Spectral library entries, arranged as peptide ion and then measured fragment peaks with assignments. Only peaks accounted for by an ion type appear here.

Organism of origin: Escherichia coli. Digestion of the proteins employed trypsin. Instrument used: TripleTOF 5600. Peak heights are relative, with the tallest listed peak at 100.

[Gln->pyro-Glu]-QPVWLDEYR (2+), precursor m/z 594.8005
338.181:44.0 y2
432.704:13.1 y6-NH3²⁺
441.212:14.7 y6²⁺
449.216:10.5 y3-H2O
467.228:48.2 y3
494.231:27.2 b4
582.251:100.0 y4
695.346:95.2 y5
881.426:27.5 y6
Confidence: 99%

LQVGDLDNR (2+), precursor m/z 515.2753
214.154:6.8 a2
242.149:33.3 b2
272.122:7.4 int VGD
289.158:21.5 y2
404.194:6.2 y3
517.270:18.1 y4
632.300:7.4 y5
689.333:40.1 y6
724.351:4.6 b7-NH3
788.403:100.0 y7
899.435:18.1 y8-NH3
Confidence: 99%

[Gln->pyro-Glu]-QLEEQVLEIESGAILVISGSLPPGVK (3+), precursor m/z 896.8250
197.128:12.6 a2
243.133:12.5 int LE
351.203:15.4 int PPGV
354.172:15.3 b3
497.304:100.0 y5
593.243:12.6 b5-H2O
610.391:11.9 y6
611.261:34.9 b5
682.336:18.9 a6
697.418:12.5 y7
710.330:48.0 b6
754.452:34.9 y8
823.448:12.5 y9-H2O
841.468:43.2 y9
952.452:15.3 b8
954.549:29.3 y10
1053.638:15.3 y11
1065.538:12.6 b9
1166.726:23.7 y12
1279.822:12.5 y13
Confidence: 99%

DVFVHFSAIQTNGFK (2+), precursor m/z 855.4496
285.138:21.2 int HF
461.245:14.1 b4
465.252:28.3 y4
531.281:14.1 int FVHF
566.298:49.5 y5
598.304:21.2 b5
625.336:77.8 y11²⁺
694.367:44.6 y6
745.364:28.3 b6
748.401:21.2 y13²⁺
807.445:21.2 y7
832.409:35.4 b7
903.458:30.3 b8
965.513:42.4 y9
1112.587:100.0 y10
1249.648:77.8 y11
Confidence: 99%

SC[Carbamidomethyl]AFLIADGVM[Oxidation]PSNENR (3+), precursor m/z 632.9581
86.094:22.0 imm. L/I
112.086:16.5 imm. R-NH3
120.080:24.8 imm. F
175.119:17.3 y1
248.066:22.0 b2
272.128:33.1 y2-NH3
289.160:29.1 y2
301.090:16.5 b3-H2O
319.104:41.3 b3
428.177:18.8 int PSNE
448.166:16.5 b4-H2O
466.176:19.3 b4
532.244:19.4 y4
579.253:19.3 b5
699.313:27.6 y6-NH3
716.335:100.0 y6
Confidence: 99%